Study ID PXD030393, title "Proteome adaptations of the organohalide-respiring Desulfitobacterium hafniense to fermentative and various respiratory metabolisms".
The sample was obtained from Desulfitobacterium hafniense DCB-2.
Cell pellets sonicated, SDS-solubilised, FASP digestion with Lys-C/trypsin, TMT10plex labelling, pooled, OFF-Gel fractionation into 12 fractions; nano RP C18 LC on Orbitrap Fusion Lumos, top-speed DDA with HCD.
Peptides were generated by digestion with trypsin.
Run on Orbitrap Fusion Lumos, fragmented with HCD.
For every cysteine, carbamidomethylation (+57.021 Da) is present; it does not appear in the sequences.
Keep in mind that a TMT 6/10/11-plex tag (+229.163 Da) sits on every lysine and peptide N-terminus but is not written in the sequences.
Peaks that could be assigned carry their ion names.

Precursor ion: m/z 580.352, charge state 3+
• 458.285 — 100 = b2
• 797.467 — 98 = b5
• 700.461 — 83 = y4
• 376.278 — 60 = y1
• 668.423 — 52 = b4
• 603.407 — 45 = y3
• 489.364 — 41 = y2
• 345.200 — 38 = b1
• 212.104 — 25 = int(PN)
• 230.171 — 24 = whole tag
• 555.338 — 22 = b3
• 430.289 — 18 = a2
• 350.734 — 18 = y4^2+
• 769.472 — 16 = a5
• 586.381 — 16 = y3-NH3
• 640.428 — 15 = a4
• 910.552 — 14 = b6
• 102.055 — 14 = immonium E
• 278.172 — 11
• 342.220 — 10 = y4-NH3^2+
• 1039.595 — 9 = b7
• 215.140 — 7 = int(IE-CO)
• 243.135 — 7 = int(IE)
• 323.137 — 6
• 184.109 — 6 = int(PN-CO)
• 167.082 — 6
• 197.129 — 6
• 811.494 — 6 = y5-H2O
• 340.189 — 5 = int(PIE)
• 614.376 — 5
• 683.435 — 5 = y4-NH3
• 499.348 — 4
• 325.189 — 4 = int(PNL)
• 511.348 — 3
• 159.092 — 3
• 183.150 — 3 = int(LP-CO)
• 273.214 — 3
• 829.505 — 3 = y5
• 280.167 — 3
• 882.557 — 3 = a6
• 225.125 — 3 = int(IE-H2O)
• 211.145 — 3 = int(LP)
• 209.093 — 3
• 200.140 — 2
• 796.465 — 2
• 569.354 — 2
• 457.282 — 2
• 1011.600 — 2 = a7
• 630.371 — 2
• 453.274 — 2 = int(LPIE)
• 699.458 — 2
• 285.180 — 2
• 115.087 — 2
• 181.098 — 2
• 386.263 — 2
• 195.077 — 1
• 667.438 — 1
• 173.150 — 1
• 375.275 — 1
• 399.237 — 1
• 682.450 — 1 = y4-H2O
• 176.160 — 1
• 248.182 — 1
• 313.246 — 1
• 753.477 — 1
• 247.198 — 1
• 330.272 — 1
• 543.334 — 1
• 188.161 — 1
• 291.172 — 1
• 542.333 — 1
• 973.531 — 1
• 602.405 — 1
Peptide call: DLPIELEPNLK, 0.99
Mods: only the fixed ones
Explained intensity: 89%
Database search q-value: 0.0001
From protein: Cupin 2 conserved barrel domain protein (Dhaf_0973, B8FYE6)
Organism: Desulfitobacterium hafniense
Order not fixed by the main ion series: none